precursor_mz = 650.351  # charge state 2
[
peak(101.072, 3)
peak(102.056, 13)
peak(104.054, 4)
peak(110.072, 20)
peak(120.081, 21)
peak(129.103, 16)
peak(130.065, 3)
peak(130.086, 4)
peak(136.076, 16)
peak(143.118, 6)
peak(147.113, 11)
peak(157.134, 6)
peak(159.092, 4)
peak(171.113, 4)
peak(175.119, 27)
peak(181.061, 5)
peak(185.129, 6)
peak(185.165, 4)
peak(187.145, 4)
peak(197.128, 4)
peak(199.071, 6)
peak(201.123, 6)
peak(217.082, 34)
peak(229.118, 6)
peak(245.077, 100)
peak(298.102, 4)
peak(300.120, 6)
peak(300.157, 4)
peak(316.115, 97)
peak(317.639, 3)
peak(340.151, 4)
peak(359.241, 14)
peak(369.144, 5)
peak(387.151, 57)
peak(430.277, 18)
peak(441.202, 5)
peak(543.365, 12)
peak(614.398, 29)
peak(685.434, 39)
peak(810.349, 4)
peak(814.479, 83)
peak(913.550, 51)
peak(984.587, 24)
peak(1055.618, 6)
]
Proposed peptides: {"DEAAVEAALAALR": "99%"}
Modified residues: none | Chemical formula: C55H94N16O20 | Calculated monoisotopic mass: 1298.6830 Da | Bond coverage: 10 of 12 | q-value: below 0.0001 | From protein: Methylmalonyl-CoA mutase (Pden_3875, A1B8U7) | Residues: 472-484 | Residues whose order the peaks leave open: D1-E2, A11-L12
Identified fragments:
Imm-E: 102.056
internal AV-CO: 143.118
internal AL-CO: 157.134
internal AV: 171.113
y1: 175.119
internal AL: 185.129
internal VE-CO: 201.123
a2: 217.082
internal VE: 229.118
b2: 245.077
b3-H2O: 298.102
internal AVE: 300.157
b3: 316.115
y3: 359.241
b4-H2O: 369.144
b4: 387.151
y4: 430.277
y5: 543.365
y6: 614.398
y7: 685.434
y8: 814.479
y9: 913.550
y10: 984.587
y11: 1055.618

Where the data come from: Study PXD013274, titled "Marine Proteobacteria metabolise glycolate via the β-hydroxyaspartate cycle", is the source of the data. Organism of origin: Paracoccus denitrificans PD1222. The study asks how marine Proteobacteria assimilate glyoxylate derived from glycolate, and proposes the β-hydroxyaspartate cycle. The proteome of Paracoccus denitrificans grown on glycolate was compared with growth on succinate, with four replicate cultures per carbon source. Conditions of this sample: strain: PD1222; material: cells; time: mid-exponential phase; extract: SDS lysate, tryptic peptides (SP3). Peptides were generated by digestion with trypsin. Note that the instrument was Q Exactive.